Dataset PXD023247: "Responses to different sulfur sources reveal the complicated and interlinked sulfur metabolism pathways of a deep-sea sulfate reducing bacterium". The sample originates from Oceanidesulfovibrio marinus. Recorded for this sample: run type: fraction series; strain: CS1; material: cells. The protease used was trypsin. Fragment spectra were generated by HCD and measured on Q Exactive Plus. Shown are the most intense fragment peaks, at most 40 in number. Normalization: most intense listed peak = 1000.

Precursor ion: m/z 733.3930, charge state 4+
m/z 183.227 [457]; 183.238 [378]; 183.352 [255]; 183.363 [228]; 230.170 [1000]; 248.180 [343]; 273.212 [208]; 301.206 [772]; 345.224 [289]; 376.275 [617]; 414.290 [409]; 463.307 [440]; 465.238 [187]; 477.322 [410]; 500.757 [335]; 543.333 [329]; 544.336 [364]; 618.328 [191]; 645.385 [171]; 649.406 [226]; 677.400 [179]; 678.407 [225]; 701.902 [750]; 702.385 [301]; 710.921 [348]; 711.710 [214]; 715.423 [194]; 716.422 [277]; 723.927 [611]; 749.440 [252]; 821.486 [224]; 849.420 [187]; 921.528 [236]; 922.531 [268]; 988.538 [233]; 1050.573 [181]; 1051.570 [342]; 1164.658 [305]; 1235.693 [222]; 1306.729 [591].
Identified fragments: cleaved tag = 230.17, b1 = 301.21, y1 = 376.28, y2 = 463.31, y4 = 649.41, y6 = 821.49, a1 = 273.21
Call: (+229.16)-APM(+15.99)QQQAPAATNQVAAGTQTASVSK(+229.16)
Assignment confidence: 60%
Competing matches: none of these (40%)
Precursor neutral mass: 2929.543 Da